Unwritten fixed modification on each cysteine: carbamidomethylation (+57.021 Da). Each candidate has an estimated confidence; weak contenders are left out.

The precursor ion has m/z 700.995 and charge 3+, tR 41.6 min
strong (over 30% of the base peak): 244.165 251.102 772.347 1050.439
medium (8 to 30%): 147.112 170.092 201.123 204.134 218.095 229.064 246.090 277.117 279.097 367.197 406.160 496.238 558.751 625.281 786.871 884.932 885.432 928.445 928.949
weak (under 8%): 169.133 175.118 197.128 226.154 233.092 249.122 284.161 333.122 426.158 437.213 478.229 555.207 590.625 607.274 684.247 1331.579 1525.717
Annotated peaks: 147.112 = y1 +K | 244.165 = y2 +P | 786.871 = y13^2 | 884.932 = y15^2 +PV | 928.445 = y16^2 +S | 246.090 = b2 +NM | 333.122 = b3 +S | 226.154 = y2-18 | 229.064 = b2-17 | 218.095 = a2 | 284.161 = internal SPV | 885.432 = y15^2 iso1 | 928.949 = y16^2 iso1
Peptide candidates:
1. NMSPVLQEDDEKDENIPK | 90%
Share of listed intensity explained: 26%
From protein: Protein HIRA (HIRA, P54198)
Protein positions: 44-61
Organism: Homo sapiens
Observed mass: 2099.963 Da
Order not fixed by the main ion series: N1-M2, P4-V5, L6-I16

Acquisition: Source species: Homo sapiens. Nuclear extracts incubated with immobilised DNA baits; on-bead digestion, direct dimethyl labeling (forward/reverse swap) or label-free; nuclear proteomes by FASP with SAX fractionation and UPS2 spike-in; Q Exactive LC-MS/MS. Sample details: strain: K562; treatment: none (nuclear proteome); extract: nuclear extract, FASP digest; method: label-free, SAX fractionation; fraction: SAX pH 3. MS2 fragmentation method: HCD.